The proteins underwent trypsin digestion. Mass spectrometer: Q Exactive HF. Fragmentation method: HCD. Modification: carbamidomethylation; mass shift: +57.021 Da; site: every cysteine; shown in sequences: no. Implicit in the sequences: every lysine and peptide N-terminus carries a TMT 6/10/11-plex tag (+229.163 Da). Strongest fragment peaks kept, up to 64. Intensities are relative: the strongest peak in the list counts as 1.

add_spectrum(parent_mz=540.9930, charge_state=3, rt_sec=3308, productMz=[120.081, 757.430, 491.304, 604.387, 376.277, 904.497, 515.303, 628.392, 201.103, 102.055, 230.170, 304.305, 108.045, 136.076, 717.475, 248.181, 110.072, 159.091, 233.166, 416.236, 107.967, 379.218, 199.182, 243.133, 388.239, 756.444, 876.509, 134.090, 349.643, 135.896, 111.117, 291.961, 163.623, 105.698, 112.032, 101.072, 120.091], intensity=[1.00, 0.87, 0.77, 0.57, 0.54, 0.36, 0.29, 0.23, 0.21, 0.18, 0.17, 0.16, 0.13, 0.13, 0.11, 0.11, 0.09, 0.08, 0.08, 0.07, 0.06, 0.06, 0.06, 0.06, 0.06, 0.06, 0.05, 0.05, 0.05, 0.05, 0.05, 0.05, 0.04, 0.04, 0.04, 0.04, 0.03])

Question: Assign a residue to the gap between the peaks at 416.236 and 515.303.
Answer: The gap equals 99.067 and corresponds to valine (V), which has a residue mass of 99.068.

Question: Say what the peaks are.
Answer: 376.277 y1, 491.304 y2, 604.387 y3, 717.475 y4, 416.236 b2, 515.303 b3, 628.392 b4, 757.430 b5, 904.497 b6, 388.239 a2, 876.509 a6, 243.133 int IE, 102.055 imm E, 120.081 imm F, 230.170 cleaved tag

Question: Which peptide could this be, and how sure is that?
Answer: DAVIEFLLDK, 99%

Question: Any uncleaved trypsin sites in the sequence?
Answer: Count: 0.

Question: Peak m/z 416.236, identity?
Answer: The signal at m/z 416.236 is annotated b2: the first 2 residues (DA), charge 1+.